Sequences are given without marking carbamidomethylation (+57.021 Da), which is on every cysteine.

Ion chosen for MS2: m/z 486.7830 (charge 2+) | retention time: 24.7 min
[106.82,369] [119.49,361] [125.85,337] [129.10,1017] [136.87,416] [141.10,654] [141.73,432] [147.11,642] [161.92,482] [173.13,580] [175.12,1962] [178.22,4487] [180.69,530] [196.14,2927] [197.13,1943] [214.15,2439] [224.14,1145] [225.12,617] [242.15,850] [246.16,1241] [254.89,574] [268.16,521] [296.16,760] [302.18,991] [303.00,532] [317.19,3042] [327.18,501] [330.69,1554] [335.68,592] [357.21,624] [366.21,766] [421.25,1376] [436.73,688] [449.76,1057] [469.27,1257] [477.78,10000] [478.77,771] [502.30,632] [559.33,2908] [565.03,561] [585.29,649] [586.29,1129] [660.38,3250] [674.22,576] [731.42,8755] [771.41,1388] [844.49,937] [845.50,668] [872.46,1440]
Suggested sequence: QLATK[GG]AAR (99%)
Modifications: a diglycine remnant of ubiquitin on K5 | Formula: C40H73N15O13 | Calculated monoisotopic mass: 971.5512 Da | Matched intensity: 55% | Bonds covered: 6 of 7 | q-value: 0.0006 | Measured neutral mass: 971.551 Da
Fragment annotation:
175.12  y1
214.15  a2
224.14  b2-H2O
225.12  b2-NH3
242.15  b2
246.16  y2
296.16  b3-NH3
317.19  y3
330.69  y5^2+
357.21  y6-H2O^2+
366.21  y6^2+
477.78  parent-H2O^2+
559.33  y4
660.38  y5
731.42  y6

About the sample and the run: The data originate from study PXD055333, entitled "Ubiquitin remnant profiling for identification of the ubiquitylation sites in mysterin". The sample was obtained from Homo sapiens. Sample conditions: strain: HEK293T; material: cells; genotype: mysterin wild type overexpression; extract: K-ε-GG ubiquitin remnant peptide enrichment. Peptides were generated by digestion with trypsin. The fragmentation method was HCD, and the measurements were made on Orbitrap Fusion Lumos.